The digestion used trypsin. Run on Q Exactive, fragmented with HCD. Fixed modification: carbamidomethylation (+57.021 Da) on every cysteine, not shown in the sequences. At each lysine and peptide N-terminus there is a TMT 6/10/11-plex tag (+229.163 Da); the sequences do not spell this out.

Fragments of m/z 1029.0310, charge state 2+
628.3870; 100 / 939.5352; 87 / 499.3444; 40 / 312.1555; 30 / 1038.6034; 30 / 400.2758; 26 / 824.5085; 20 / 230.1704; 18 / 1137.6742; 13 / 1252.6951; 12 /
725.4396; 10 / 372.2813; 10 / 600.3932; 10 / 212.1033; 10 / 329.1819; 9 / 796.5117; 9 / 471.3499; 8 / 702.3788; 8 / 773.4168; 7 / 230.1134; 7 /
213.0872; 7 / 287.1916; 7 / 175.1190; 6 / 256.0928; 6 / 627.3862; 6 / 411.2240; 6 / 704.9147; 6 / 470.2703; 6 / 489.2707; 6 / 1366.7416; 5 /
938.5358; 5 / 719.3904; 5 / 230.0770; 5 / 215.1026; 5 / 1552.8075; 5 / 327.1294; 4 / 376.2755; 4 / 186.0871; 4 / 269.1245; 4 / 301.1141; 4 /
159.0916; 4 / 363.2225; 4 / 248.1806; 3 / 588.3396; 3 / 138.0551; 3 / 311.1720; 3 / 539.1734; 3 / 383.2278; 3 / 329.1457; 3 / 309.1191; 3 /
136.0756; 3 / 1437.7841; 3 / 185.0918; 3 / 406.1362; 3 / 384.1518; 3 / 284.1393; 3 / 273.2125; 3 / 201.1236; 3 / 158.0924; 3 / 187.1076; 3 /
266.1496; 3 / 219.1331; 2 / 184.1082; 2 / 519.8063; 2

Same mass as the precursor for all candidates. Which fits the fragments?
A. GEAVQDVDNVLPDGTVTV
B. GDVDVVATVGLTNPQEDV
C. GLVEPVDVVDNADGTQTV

It's C: GLVEPVDVVDNADGTQTV. b and y ions matched in the spectrum: 2 for A, 1 for B and 14 for C.

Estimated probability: 99%
Assignments: {"158.0924": "int NA-CO", "186.0871": "int NA", "187.1076": "int VD-CO", "201.1236": "y2-H2O", "212.1033": "int TQ-H2O", "215.1026": "int VD", "219.1331": "y2", "230.0770": "int DN", "230.1134": "int TQ", "230.1704": "whole tag", "287.1916": "b1", "301.1141": "int DNA", "312.1555": "int PVD", "329.1457": "int VDN", "329.1819": "y3-H2O", "372.2813": "a2", "400.2758": "b2", "411.2240": "int PVDV", "471.3499": "a3", "499.3444": "b3", "600.3932": "a4", "628.3870": "b4", "725.4396": "b5", "796.5117": "a6", "824.5085": "b6", "939.5352": "b7", "1038.6034": "b8", "1137.6742": "b9", "1252.6951": "b10", "1366.7416": "b11", "1437.7841": "b12", "1552.8075": "b13"}